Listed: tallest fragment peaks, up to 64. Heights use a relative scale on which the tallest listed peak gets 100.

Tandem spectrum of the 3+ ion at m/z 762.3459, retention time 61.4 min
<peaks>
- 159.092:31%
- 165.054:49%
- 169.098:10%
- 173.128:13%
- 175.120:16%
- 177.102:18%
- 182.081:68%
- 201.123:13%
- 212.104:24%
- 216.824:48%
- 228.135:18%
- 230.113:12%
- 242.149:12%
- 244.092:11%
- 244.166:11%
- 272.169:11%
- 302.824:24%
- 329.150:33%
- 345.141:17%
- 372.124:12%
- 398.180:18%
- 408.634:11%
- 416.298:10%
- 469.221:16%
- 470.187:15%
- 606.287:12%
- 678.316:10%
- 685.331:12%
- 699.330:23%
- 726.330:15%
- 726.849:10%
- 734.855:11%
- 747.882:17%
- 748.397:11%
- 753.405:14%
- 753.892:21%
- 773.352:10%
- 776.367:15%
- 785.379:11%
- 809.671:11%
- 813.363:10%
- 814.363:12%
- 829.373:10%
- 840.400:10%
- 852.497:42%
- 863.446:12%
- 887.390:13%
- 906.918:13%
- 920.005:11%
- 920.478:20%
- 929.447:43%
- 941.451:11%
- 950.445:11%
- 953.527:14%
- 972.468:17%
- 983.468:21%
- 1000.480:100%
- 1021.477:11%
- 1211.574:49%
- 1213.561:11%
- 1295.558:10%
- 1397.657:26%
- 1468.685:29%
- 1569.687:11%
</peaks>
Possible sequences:
1. LNQNSRSEAPNWATQDSGFY, 99%
Mods: none
Calculated monoisotopic mass: 2284.0145 Da
Mass error: +0.6 ppm
Intensity explained: 52%
Backbone bonds with an ion: 11 of 19
Protein: Eukaryotic translation initiation factor 3 subunit E (Eif3e, P60229)
Protein positions: 426-445
Measured neutral mass: 2284.016 Da
Order not fixed by the main ion series: L1-N2, Q3-E8, P10-N11, Q15-D16
Fragment annotation: b9+ = 1000.480 | y1+ = 182.081 | b11+ = 1211.574 | b8+ = 929.447 | y2+ = 329.150 | imm. W = 159.092 | b13+ = 1468.685 | b12+ = 1397.657 | internal PN = 212.104 | b12++ = 699.330 | b9-NH3+ = 983.468 | b2+ = 228.135 | internal PNW = 398.180 | internal TQD = 345.141 | internal APNW = 469.221 | b14-H2O++ = 776.367 | b13-NH3++ = 726.330 | b16++ = 906.918 | b11++ = 606.287 | internal TQ = 230.113 | b17++ = 950.445 | internal QD = 244.092 | b14++ = 785.379 | b13++ = 734.855 | b15-H2O++ = 840.400 | internal AP = 169.098

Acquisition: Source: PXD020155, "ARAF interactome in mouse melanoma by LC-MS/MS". The biological material was derived from Mus musculus. The sample: strain: NRAS-mutated mouse melanoma cells; material: cultured melanoma cells; medium: HAM F-12 with 10% fetal bovine serum; extract: anti-ARAF immunoprecipitation, on-bead tryptic digest. Proteins were digested with trypsin. Fragmentation: HCD; instrument: Q Exactive HF-X.